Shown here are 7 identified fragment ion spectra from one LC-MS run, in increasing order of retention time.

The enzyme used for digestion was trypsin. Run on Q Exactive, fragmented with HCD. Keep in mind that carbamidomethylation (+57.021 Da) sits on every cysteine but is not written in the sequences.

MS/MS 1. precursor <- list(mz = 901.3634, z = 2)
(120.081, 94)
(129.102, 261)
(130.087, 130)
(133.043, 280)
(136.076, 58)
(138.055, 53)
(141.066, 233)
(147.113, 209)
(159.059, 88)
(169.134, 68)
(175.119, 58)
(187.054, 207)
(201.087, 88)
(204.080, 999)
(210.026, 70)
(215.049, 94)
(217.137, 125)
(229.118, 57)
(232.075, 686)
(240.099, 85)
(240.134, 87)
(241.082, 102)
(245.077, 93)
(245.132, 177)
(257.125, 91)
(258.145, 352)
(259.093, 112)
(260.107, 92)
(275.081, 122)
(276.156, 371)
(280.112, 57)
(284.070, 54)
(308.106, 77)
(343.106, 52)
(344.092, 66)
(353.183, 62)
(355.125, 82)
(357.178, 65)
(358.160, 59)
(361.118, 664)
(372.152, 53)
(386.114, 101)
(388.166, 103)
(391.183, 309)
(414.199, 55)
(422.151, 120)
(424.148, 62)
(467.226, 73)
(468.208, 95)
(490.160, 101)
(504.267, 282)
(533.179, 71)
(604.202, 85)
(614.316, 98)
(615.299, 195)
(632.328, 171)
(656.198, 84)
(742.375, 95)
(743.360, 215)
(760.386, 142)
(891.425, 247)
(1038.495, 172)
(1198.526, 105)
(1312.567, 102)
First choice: CAEENCFMQQLDEK
Estimated probability: 99%
Alternatives: none in contention
Modifications: only the fixed ones; Order not fixed by the main ion series: C1-A2
Peak labels:
(120.081, 94) [imm F]
(129.102, 261) [y1-H2O]
(130.087, 130) [y1-NH3]
(133.043, 280) [a1]
(136.076, 58) [none]
(138.055, 53) [none]
(141.066, 233) [none]
(147.113, 209) [y1]
(159.059, 88) [none]
(169.134, 68) [none]
(175.119, 58) [none]
(187.054, 207) [none]
(201.087, 88) [AE internal]
(204.080, 999) [a2]
(210.026, 70) [none]
(215.049, 94) [none]
(217.137, 125) [none]
(229.118, 57) [LD internal]
(232.075, 686) [b2]
(240.099, 85) [none]
(240.134, 87) [none]
(241.082, 102) [EE-H2O internal]
(245.077, 93) [DE internal]
(245.132, 177) [none]
(257.125, 91) [QQ internal]
(258.145, 352) [y2-H2O]
(259.093, 112) [EE internal]
(260.107, 92) [MQ internal]
(275.081, 122) [NC internal]
(276.156, 371) [y2]
(280.112, 57) [CF-CO internal]
(284.070, 54) [none]
(308.106, 77) [CF internal]
(343.106, 52) [b3-H2O]
(344.092, 66) [none]
(353.183, 62) [none]
(355.125, 82) [none]
(357.178, 65) [QLD internal]
(358.160, 59) [LDE internal]
(361.118, 664) [b3]
(372.152, 53) [none]
(386.114, 101) [none]
(388.166, 103) [MQQ internal]
(391.183, 309) [y3]
(414.199, 55) [none]
(422.151, 120) [NCF internal]
(424.148, 62) [none]
(467.226, 73) [none]
(468.208, 95) [none]
(490.160, 101) [b4]
(504.267, 282) [y4]
(533.179, 71) [none]
(604.202, 85) [b5]
(614.316, 98) [y5-H2O]
(615.299, 195) [y5-NH3]
(632.328, 171) [y5]
(656.198, 84) [none]
(742.375, 95) [y6-H2O]
(743.360, 215) [y6-NH3]
(760.386, 142) [y6]
(891.425, 247) [y7]
(1038.495, 172) [y8]
(1198.526, 105) [y9]
(1312.567, 102) [y10]

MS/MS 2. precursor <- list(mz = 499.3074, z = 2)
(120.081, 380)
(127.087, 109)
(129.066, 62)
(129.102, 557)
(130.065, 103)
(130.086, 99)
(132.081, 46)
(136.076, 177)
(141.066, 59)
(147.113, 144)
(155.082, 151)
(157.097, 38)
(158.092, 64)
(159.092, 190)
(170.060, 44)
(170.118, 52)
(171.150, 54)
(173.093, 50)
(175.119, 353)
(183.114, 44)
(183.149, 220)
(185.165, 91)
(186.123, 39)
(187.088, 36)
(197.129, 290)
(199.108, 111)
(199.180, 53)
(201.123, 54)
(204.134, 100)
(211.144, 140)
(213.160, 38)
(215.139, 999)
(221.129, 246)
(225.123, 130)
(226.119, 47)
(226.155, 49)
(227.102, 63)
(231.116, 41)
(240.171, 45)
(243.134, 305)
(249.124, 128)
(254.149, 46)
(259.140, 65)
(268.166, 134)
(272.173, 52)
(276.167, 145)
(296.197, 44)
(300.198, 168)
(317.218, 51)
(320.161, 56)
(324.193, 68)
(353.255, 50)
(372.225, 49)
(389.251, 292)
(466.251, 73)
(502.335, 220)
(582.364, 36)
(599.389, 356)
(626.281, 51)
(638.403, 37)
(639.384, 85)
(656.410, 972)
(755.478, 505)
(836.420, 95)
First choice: ELVGPLLTR
Estimated probability: 99%
Alternatives: none in contention
Modifications: none; Order not fixed by the main ion series: E1-L2
Peak labels:
(120.081, 380) [none]
(127.087, 109) [GP-CO internal]
(129.066, 62) [none]
(129.102, 557) [VG-CO internal]
(130.065, 103) [none]
(130.086, 99) [none]
(132.081, 46) [none]
(136.076, 177) [none]
(141.066, 59) [none]
(147.113, 144) [none]
(155.082, 151) [GP internal]
(157.097, 38) [VG internal]
(158.092, 64) [y1-NH3]
(159.092, 190) [none]
(170.060, 44) [none]
(170.118, 52) [none]
(171.150, 54) [none]
(173.093, 50) [none]
(175.119, 353) [y1]
(183.114, 44) [none]
(183.149, 220) [PL-CO internal]
(185.165, 91) [LV-CO internal]
(186.123, 39) [none]
(187.088, 36) [none]
(197.129, 290) [none]
(199.108, 111) [none]
(199.180, 53) [none]
(201.123, 54) [none]
(204.134, 100) [none]
(211.144, 140) [PL internal]
(213.160, 38) [LV internal]
(215.139, 999) [a2]
(221.129, 246) [none]
(225.123, 130) [b2-H2O]
(226.119, 47) [none]
(226.155, 49) [none]
(227.102, 63) [none]
(231.116, 41) [none]
(240.171, 45) [none]
(243.134, 305) [b2]
(249.124, 128) [none]
(254.149, 46) [VGP internal]
(259.140, 65) [y2-NH3]
(268.166, 134) [GPL internal]
(272.173, 52) [none]
(276.167, 145) [y2]
(296.197, 44) [none]
(300.198, 168) [y5++]
(317.218, 51) [none]
(320.161, 56) [none]
(324.193, 68) [b3-H2O]
(353.255, 50) [none]
(372.225, 49) [y3-NH3]
(389.251, 292) [y3]
(466.251, 73) [none]
(502.335, 220) [y4]
(582.364, 36) [y5-NH3]
(599.389, 356) [y5]
(626.281, 51) [none]
(638.403, 37) [y6-H2O]
(639.384, 85) [y6-NH3]
(656.410, 972) [y6]
(755.478, 505) [y7]
(836.420, 95) [none]

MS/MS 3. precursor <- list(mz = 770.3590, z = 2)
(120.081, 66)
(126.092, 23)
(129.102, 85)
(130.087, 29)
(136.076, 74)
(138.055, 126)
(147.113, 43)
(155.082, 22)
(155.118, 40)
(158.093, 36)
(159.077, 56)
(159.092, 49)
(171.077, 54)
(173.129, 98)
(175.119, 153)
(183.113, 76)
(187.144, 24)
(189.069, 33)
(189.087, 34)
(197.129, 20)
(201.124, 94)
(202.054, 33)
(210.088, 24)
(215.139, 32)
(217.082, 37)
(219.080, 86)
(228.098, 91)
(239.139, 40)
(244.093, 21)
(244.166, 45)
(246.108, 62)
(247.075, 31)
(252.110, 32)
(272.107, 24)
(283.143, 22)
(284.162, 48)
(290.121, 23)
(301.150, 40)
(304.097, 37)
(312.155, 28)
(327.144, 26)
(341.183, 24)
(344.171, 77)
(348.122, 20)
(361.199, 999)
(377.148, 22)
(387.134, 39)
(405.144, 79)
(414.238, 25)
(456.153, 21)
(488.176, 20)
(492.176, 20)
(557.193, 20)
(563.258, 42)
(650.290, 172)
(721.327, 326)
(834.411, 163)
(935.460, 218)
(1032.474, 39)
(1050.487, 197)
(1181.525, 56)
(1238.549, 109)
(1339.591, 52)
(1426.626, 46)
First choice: ISTGMDTLASSDWR
Estimated probability: 99%
Alternatives: none in contention
Modifications: none; Order not fixed by the main ion series: S11-D12
Peak labels:
(120.081, 66) [none]
(126.092, 23) [none]
(129.102, 85) [none]
(130.087, 29) [none]
(136.076, 74) [none]
(138.055, 126) [none]
(147.113, 43) [none]
(155.082, 22) [none]
(155.118, 40) [none]
(158.093, 36) [y1-NH3]
(159.077, 56) [TG internal]
(159.092, 49) [imm W]
(171.077, 54) [ST-H2O internal]
(173.129, 98) [a2]
(175.119, 153) [y1]
(183.113, 76) [b2-H2O]
(187.144, 24) [TL-CO internal]
(189.069, 33) [GM internal]
(189.087, 34) [ST internal]
(197.129, 20) [TL-H2O internal]
(201.124, 94) [b2]
(202.054, 33) [none]
(210.088, 24) [none]
(215.139, 32) [TL internal]
(217.082, 37) [DT internal]
(219.080, 86) [MD-CO internal]
(228.098, 91) [STG-H2O internal]
(239.139, 40) [none]
(244.093, 21) [none]
(244.166, 45) [none]
(246.108, 62) [STG internal]
(247.075, 31) [MD internal]
(252.110, 32) [none]
(272.107, 24) [none]
(283.143, 22) [none]
(284.162, 48) [b3-H2O]
(290.121, 23) [none]
(301.150, 40) [none]
(304.097, 37) [GMD internal]
(312.155, 28) [none]
(327.144, 26) [none]
(341.183, 24) [b4-H2O]
(344.171, 77) [y2-NH3]
(348.122, 20) [MDT internal]
(361.199, 999) [y2]
(377.148, 22) [STGM internal]
(387.134, 39) [none]
(405.144, 79) [TGMD internal]
(414.238, 25) [none]
(456.153, 21) [none]
(488.176, 20) [none]
(492.176, 20) [none]
(557.193, 20) [none]
(563.258, 42) [y4]
(650.290, 172) [y5]
(721.327, 326) [y6]
(834.411, 163) [y7]
(935.460, 218) [y8]
(1032.474, 39) [y9-H2O]
(1050.487, 197) [y9]
(1181.525, 56) [y10]
(1238.549, 109) [y11]
(1339.591, 52) [y12]
(1426.626, 46) [y13]

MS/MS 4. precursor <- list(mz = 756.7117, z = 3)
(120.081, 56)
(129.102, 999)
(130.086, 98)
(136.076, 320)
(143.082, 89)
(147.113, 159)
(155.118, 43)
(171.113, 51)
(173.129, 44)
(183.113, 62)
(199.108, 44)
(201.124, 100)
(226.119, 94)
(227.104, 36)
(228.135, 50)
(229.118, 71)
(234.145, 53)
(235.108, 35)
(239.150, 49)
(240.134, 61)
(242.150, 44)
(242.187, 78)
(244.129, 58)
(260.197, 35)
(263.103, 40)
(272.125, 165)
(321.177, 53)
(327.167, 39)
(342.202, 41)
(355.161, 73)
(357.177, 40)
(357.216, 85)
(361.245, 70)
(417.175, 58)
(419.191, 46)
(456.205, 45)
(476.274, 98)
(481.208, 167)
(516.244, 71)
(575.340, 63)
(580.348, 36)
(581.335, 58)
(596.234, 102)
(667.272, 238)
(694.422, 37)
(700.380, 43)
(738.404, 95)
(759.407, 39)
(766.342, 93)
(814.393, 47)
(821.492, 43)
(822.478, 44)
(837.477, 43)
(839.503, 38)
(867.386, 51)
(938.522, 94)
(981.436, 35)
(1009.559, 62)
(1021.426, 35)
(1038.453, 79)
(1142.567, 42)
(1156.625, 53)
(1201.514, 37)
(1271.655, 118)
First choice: QKLLDLQVEYGNTVADCSSK
Estimated probability: 99%
Alternatives: none in contention
Modifications: only the fixed ones; Order not fixed by the main ion series: Q1-Q7, V8-E9
Peak labels:
(120.081, 56) [b2-H2O++]
(129.102, 999) [y1-H2O]
(130.086, 98) [y1-NH3]
(136.076, 320) [imm Y]
(143.082, 89) [none]
(147.113, 159) [y1]
(155.118, 43) [none]
(171.113, 51) [none]
(173.129, 44) [none]
(183.113, 62) [none]
(199.108, 44) [none]
(201.124, 100) [none]
(226.119, 94) [none]
(227.104, 36) [none]
(228.135, 50) [none]
(229.118, 71) [none]
(234.145, 53) [y2]
(235.108, 35) [none]
(239.150, 49) [b2-H2O]
(240.134, 61) [b2-NH3]
(242.150, 44) [none]
(242.187, 78) [none]
(244.129, 58) [none]
(260.197, 35) [none]
(263.103, 40) [none]
(272.125, 165) [none]
(321.177, 53) [y3]
(327.167, 39) [none]
(342.202, 41) [LLD internal]
(355.161, 73) [none]
(357.177, 40) [DLQ internal]
(357.216, 85) [none]
(361.245, 70) [none]
(417.175, 58) [none]
(419.191, 46) [none]
(456.205, 45) [none]
(476.274, 98) [none]
(481.208, 167) [y4]
(516.244, 71) [none]
(575.340, 63) [none]
(580.348, 36) [b5-H2O]
(581.335, 58) [b5-NH3]
(596.234, 102) [y5]
(667.272, 238) [y6]
(694.422, 37) [none]
(700.380, 43) [none]
(738.404, 95) [none]
(759.407, 39) [none]
(766.342, 93) [y7]
(814.393, 47) [none]
(821.492, 43) [b7-H2O]
(822.478, 44) [b7-NH3]
(837.477, 43) [none]
(839.503, 38) [b7]
(867.386, 51) [y8]
(938.522, 94) [none]
(981.436, 35) [y9]
(1009.559, 62) [none]
(1021.426, 35) [y10-NH3]
(1038.453, 79) [y10]
(1142.567, 42) [none]
(1156.625, 53) [none]
(1201.514, 37) [y11]
(1271.655, 118) [none]
Probable co-eluting peptide: IKDFATVYVDTIK, 2+, precursor 756.92. Ions: 242.187 b2, 260.197 y2, 357.216 b3, 361.245 y3, 476.274 y4, 575.340 y5, 738.404 y6, 837.477 y7, 938.522 y8, 1009.559 y9, 1156.625 y10, 1271.655 y11

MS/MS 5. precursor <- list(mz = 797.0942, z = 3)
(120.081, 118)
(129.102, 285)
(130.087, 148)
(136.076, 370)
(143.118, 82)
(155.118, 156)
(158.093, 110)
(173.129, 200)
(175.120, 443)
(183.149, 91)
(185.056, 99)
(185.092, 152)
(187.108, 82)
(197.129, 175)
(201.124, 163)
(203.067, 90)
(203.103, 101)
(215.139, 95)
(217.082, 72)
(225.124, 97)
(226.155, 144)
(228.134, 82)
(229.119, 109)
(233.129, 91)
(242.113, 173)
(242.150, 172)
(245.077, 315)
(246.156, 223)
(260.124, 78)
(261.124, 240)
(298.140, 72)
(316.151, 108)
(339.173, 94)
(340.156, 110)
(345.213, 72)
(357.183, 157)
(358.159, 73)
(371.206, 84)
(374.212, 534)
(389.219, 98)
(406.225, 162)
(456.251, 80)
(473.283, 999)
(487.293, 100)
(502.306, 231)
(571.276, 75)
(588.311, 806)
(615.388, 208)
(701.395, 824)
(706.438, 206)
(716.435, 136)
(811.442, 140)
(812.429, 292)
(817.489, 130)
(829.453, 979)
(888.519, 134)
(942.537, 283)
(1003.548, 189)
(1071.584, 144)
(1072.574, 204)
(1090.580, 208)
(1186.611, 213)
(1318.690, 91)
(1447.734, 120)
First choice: KPYILTTADSLDEIQLDVQAR
Estimated probability: 99%
Alternatives: none in contention
Modifications: none; Order not fixed by the main ion series: K1-P2
Peak labels:
(120.081, 118) [none]
(129.102, 285) [none]
(130.087, 148) [none]
(136.076, 370) [imm Y]
(143.118, 82) [none]
(155.118, 156) [none]
(158.093, 110) [y1-NH3]
(173.129, 200) [SL-CO internal]
(175.120, 443) [y1]
(183.149, 91) [none]
(185.056, 99) [DS-H2O internal]
(185.092, 152) [TT-H2O internal]
(187.108, 82) [none]
(197.129, 175) [LT-H2O internal]
(201.124, 163) [SL internal]
(203.067, 90) [DS internal]
(203.103, 101) [TT internal]
(215.139, 95) [LT internal]
(217.082, 72) [DE-CO internal]
(225.124, 97) [none]
(226.155, 144) [b2]
(228.134, 82) [VQ internal]
(229.119, 109) [LD internal]
(233.129, 91) [PY-CO internal]
(242.113, 173) [none]
(242.150, 172) [IQ internal]
(245.077, 315) [DE internal]
(246.156, 223) [y2]
(260.124, 78) [none]
(261.124, 240) [PY internal]
(298.140, 72) [DSL-H2O internal]
(316.151, 108) [DSL internal]
(339.173, 94) [none]
(340.156, 110) [none]
(345.213, 72) [none]
(357.183, 157) [none]
(358.159, 73) [LDE internal]
(371.206, 84) [b3-H2O]
(374.212, 534) [y3]
(389.219, 98) [b3]
(406.225, 162) [y7-H2O++]
(456.251, 80) [none]
(473.283, 999) [y4]
(487.293, 100) [PYIL internal]
(502.306, 231) [b4]
(571.276, 75) [none]
(588.311, 806) [y5]
(615.388, 208) [b5]
(701.395, 824) [y6]
(706.438, 206) [none]
(716.435, 136) [b6]
(811.442, 140) [y7-H2O]
(812.429, 292) [y7-NH3]
(817.489, 130) [b7]
(829.453, 979) [y7]
(888.519, 134) [b8]
(942.537, 283) [y8]
(1003.548, 189) [b9]
(1071.584, 144) [y9]
(1072.574, 204) [none]
(1090.580, 208) [b10]
(1186.611, 213) [y10]
(1318.690, 91) [b12]
(1447.734, 120) [b13]

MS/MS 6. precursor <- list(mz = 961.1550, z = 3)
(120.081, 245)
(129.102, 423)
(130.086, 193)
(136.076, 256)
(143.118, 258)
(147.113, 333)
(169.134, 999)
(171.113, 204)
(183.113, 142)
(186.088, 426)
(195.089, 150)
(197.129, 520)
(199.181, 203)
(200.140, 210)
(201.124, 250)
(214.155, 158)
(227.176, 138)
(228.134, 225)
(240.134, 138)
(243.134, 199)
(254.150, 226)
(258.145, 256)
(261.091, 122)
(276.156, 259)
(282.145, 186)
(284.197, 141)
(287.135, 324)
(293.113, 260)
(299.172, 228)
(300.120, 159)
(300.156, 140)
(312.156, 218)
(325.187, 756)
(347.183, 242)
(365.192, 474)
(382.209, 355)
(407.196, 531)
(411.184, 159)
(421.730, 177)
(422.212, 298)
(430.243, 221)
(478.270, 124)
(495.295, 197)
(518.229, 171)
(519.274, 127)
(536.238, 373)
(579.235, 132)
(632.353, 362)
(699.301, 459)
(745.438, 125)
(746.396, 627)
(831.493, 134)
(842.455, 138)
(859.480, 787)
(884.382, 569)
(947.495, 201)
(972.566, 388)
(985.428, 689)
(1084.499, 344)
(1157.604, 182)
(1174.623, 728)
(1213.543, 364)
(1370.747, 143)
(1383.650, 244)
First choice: NIHGPLNLISDPVQGIEVTGQYEMEK
Estimated probability: 99%
Alternatives: none in contention
Modifications: none; Order not fixed by the main ion series: N1-I2, P5-L6, S10-D11, P12-V13, G15-I16, G20-Q21
Peak labels:
(120.081, 245) [none]
(129.102, 423) [y1-H2O]
(130.086, 193) [y1-NH3]
(136.076, 256) [imm Y]
(143.118, 258) [GI-CO internal]
(147.113, 333) [y1]
(169.134, 999) [PV-CO internal]
(171.113, 204) [GI internal]
(183.113, 142) [IS-H2O internal]
(186.088, 426) [QG internal]
(195.089, 150) [HG internal]
(197.129, 520) [PV internal]
(199.181, 203) [LI-CO internal]
(200.140, 210) [a2]
(201.124, 250) [IS internal]
(214.155, 158) [none]
(227.176, 138) [LI internal]
(228.134, 225) [b2]
(240.134, 138) [none]
(243.134, 199) [IE internal]
(254.150, 226) [none]
(258.145, 256) [y2-H2O]
(261.091, 122) [EM internal]
(276.156, 259) [y2]
(282.145, 186) [GIE-H2O internal]
(284.197, 141) [none]
(287.135, 324) [TGQ internal]
(293.113, 260) [YE internal]
(299.172, 228) [QGI internal]
(300.120, 159) [SDP internal]
(300.156, 140) [GIE internal]
(312.156, 218) [DPV internal]
(325.187, 756) [PLN internal]
(347.183, 242) [b3-H2O]
(365.192, 474) [b3]
(382.209, 355) [GPLN internal]
(407.196, 531) [y3]
(411.184, 159) [none]
(421.730, 177) [b8-NH3++]
(422.212, 298) [b4]
(430.243, 221) [b8++]
(478.270, 124) [b9-NH3++]
(495.295, 197) [PVQGI internal]
(518.229, 171) [y4-H2O]
(519.274, 127) [none]
(536.238, 373) [y4]
(579.235, 132) [none]
(632.353, 362) [b6]
(699.301, 459) [y5]
(745.438, 125) [none]
(746.396, 627) [b7]
(831.493, 134) [none]
(842.455, 138) [b8-NH3]
(859.480, 787) [b8]
(884.382, 569) [y7]
(947.495, 201) [none]
(972.566, 388) [b9]
(985.428, 689) [y8]
(1084.499, 344) [y9]
(1157.604, 182) [b11-NH3]
(1174.623, 728) [b11]
(1213.543, 364) [y10]
(1370.747, 143) [b13]
(1383.650, 244) [y12]

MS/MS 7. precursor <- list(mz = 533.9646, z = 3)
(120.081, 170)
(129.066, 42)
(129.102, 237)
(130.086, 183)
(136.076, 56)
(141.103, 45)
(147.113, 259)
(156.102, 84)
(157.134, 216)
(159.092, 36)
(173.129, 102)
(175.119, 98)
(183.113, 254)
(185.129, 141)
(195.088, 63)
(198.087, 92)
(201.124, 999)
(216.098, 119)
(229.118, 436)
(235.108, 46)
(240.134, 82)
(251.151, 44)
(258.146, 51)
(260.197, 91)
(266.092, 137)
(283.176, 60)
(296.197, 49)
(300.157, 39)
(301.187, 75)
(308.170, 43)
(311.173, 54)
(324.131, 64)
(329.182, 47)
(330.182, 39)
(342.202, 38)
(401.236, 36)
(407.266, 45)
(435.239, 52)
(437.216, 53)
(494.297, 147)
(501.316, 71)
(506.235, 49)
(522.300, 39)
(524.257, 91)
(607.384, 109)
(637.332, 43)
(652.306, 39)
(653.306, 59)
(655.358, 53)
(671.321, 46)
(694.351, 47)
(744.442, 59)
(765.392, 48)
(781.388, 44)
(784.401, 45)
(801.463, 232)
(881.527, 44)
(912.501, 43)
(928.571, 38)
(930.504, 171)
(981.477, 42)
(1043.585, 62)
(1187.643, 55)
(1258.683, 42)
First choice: LDIAGSLEGHLSFLK
Estimated probability: 99%
Alternatives: none in contention
Modifications: none; Order not fixed by the main ion series: L1-D2, G5-S6
Peak labels:
(120.081, 170) [imm F]
(129.066, 42) [AG internal]
(129.102, 237) [y1-H2O]
(130.086, 183) [y1-NH3]
(136.076, 56) [none]
(141.103, 45) [none]
(147.113, 259) [y1]
(156.102, 84) [none]
(157.134, 216) [IA-CO internal]
(159.092, 36) [none]
(173.129, 102) [none]
(175.119, 98) [none]
(183.113, 254) [none]
(185.129, 141) [IA internal]
(195.088, 63) [GH internal]
(198.087, 92) [AGS-H2O internal]
(201.124, 999) [a2]
(216.098, 119) [AGS internal]
(229.118, 436) [b2]
(235.108, 46) [SF internal]
(240.134, 82) [GSL-H2O internal]
(251.151, 44) [HL internal]
(258.146, 51) [GSL internal]
(260.197, 91) [y2]
(266.092, 137) [none]
(283.176, 60) [none]
(296.197, 49) [none]
(300.157, 39) [DIA internal]
(301.187, 75) [none]
(308.170, 43) [GHL internal]
(311.173, 54) [none]
(324.131, 64) [EGH internal]
(329.182, 47) [IAGS internal]
(330.182, 39) [none]
(342.202, 38) [b3]
(401.236, 36) [y7++]
(407.266, 45) [y3]
(435.239, 52) [none]
(437.216, 53) [LEGH internal]
(494.297, 147) [y4]
(501.316, 71) [none]
(506.235, 49) [none]
(522.300, 39) [y9++]
(524.257, 91) [none]
(607.384, 109) [y5]
(637.332, 43) [none]
(652.306, 39) [none]
(653.306, 59) [none]
(655.358, 53) [none]
(671.321, 46) [none]
(694.351, 47) [none]
(744.442, 59) [y6]
(765.392, 48) [none]
(781.388, 44) [none]
(784.401, 45) [none]
(801.463, 232) [y7]
(881.527, 44) [none]
(912.501, 43) [y8-H2O]
(928.571, 38) [none]
(930.504, 171) [y8]
(981.477, 42) [none]
(1043.585, 62) [y9]
(1187.643, 55) [y11]
(1258.683, 42) [y12]